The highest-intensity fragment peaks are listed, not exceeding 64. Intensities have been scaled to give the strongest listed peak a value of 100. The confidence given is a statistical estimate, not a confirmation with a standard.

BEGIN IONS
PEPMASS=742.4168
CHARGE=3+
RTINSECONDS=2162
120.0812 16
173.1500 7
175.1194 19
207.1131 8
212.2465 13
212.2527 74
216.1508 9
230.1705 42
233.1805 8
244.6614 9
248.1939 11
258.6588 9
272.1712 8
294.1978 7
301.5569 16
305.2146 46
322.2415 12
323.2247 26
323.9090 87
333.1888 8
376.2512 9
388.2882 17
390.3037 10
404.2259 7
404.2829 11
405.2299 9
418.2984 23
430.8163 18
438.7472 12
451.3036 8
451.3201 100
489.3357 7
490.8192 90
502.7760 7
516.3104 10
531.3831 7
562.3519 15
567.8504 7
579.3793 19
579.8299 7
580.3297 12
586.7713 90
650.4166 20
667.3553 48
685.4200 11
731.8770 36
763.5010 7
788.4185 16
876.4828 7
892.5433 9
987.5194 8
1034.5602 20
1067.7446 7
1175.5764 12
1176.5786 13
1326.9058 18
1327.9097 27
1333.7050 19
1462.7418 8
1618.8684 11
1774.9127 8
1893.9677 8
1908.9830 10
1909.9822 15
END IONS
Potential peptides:
  (+304.21)-TRANEQLTDELAQK(+304.21) (confident)
Modified residues: a TMTpro tag on the N-terminus and a TMTpro tag on K14; Calculated monoisotopic mass: 2224.2309 Da; Precursor error: -1.0 ppm; Bonds covered: 7 of 13; Protein: Kinesin heavy chain isoform 5C (Kif5c, P56536); Position in protein: 508-521; Protein's organism: Rattus norvegicus; Measured neutral mass: 2224.229 Da
Peak annotations: [(305.2146, "intact tag"), (438.7472, "b5 2+"), (451.3201, "y1"), (502.7760, "b6 2+"), (562.3519, "y2-NH3"), (579.3793, "y2"), (650.4166, "y3"), (667.3553, "b9 2+"), (731.8770, "b10 2+"), (763.5010, "y4"), (788.4185, "b11 2+"), (876.4828, "b5"), (892.5433, "y5"), (987.5194, "b6-NH3"), (1333.7050, "b9"), (1462.7418, "b10"), (1774.9127, "b13")]

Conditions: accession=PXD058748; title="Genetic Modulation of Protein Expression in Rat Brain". The sample was obtained from Rattus norvegicus. The sample: material: whole brain. The peptides result from digestion with trypsin. Instrument: Orbitrap Fusion (fragmentation by HCD).